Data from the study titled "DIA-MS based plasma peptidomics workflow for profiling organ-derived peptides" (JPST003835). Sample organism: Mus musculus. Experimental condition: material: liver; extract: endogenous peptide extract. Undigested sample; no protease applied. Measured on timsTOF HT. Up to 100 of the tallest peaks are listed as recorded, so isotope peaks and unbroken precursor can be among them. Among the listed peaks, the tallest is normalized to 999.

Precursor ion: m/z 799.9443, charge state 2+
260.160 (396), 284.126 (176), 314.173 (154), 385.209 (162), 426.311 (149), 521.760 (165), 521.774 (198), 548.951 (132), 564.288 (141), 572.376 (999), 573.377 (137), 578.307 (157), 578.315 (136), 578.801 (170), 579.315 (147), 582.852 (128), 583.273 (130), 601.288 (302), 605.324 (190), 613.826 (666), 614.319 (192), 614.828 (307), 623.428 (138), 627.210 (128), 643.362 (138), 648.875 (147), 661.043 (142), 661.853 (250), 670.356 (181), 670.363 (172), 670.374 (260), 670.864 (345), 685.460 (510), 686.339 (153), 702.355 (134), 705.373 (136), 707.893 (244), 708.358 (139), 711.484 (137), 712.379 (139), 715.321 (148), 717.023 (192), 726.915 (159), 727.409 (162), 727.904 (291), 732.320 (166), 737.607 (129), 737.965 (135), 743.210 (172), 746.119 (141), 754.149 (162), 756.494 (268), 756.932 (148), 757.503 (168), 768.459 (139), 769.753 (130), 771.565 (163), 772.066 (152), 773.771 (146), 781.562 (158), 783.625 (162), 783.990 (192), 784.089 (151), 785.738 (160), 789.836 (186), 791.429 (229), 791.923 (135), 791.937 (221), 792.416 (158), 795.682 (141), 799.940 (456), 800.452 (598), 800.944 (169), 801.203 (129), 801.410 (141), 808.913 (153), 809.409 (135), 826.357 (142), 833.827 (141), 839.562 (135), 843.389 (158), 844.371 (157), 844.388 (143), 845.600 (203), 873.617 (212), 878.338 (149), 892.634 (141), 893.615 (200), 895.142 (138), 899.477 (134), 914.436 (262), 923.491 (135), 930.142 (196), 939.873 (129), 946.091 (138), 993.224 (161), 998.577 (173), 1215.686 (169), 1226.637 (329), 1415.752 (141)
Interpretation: ALEATDNQAIKALLQ
Estimated probability: 0.99
Mods: none
Molecular formula: C69H119N19O24
Intensity explained: 37%
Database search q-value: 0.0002
Protein match: Myotrophin (Mtpn, P62774)
Taxon: Mus musculus
Precursor neutral mass: 1597.874 Da
Ions assigned:
mz,ion
572.38,y5
613.83,b12^2+
685.46,y6
799.94,parent^2+
260.16,y2
1226.64,b12
601.29,b6
756.49,y7
914.44,b9
661.85,b13-NH3^2+
707.89,y13^2+
791.43,parent-NH3^2+
791.94,parent-NH3^2+ iso1
670.36,b13^2+
757.50,y7 iso1
385.21,b4
726.92,b14^2+
843.39,b8
578.31,b11^2+
314.17,b3
426.31,int IKAL
715.32,b7
844.39,b8 iso1
826.36,b8-NH3
643.36,y12^2+
573.38,y5 iso1
583.27,b6-H2O